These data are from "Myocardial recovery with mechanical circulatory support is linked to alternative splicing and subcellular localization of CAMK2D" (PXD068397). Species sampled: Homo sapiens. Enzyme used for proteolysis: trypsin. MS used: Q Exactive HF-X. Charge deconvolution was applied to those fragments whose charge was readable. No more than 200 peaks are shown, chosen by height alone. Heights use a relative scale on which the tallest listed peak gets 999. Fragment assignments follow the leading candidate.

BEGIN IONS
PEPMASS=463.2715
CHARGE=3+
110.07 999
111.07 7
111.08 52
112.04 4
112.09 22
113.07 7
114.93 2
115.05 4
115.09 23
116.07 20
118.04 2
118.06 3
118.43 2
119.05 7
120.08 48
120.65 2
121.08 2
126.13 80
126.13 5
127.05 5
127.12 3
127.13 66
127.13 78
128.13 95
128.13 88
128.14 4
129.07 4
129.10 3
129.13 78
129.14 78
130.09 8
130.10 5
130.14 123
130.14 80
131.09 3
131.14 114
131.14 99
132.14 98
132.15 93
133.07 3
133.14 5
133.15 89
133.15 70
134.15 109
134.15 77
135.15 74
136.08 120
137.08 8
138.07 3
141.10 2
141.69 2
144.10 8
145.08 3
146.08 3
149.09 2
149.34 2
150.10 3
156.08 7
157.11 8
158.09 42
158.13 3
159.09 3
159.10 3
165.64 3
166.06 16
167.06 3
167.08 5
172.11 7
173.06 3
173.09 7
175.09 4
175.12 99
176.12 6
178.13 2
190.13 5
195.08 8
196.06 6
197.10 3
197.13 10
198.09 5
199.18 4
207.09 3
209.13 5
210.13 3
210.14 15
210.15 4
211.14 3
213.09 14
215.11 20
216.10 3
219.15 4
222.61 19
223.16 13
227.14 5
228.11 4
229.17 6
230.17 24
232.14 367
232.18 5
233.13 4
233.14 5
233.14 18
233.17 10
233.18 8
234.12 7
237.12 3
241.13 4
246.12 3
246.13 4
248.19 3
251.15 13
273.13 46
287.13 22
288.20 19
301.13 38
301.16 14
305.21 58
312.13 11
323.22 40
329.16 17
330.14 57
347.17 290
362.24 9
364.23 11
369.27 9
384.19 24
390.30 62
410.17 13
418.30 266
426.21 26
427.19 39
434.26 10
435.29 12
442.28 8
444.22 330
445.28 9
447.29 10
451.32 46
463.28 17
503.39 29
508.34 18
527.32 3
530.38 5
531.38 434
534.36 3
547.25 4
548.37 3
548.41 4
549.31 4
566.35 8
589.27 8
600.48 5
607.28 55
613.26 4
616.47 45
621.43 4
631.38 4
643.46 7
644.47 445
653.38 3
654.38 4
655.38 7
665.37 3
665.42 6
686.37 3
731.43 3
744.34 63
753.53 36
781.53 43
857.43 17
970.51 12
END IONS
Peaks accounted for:
mz,ion
110.07,imm H
111.08,imm H M+1
112.09,imm R-NH3
126.13,reporter ion
126.13,reporter ion
127.12,reporter ion
127.13,reporter ion
127.13,reporter ion
128.13,reporter ion
128.13,reporter ion
128.14,reporter ion
129.13,reporter ion
129.14,reporter ion
130.14,reporter ion
130.14,reporter ion
131.14,reporter ion
131.14,reporter ion
132.14,reporter ion
132.15,reporter ion
133.14,reporter ion
133.15,reporter ion
133.15,reporter ion
134.15,reporter ion
134.15,reporter ion
135.15,reporter ion
136.08,imm Y
137.08,imm Y M+1
157.11,y1-H2O+
158.09,y1-NH3+
159.10,y1-NH3+ M+1
173.06,internal-DG
175.12,y1+
176.12,y1+ M+1
213.09,internal-PD
215.11,y2-NH3+
222.61,y4++
223.16,internal-LH-CO
232.14,y2+
251.15,internal-LH
273.13,internal-HY-CO
301.13,internal-HY
305.21,tag ion
329.16,y3-H2O+
330.14,y3-NH3+
347.17,y3+
364.23,internal-LLH
390.30,a1+
418.30,b1+
426.21,y4-H2O+
427.19,y4-NH3+
444.22,y4+
503.39,a2+
531.38,b2+
589.27,y5-H2O+
607.28,y5+
616.47,a3+
644.47,b3+
744.34,y6+
753.53,a4+
781.53,b4+
857.43,y7+
970.51,y8+
Sequence: [TMTpro]-LLLHYPDGR
ID confidence: near certain
Close rivals: n/a
Molecular formula: C58[13C]7H103N15[15N]2O16 | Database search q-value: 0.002 | Source protein: Isoform 2 of Sarcalumenin (SRL, Q86TD4-1) | Position in protein: 66-74 | Measured neutral mass: 1386.793 Da | Order not shown by the fragments: none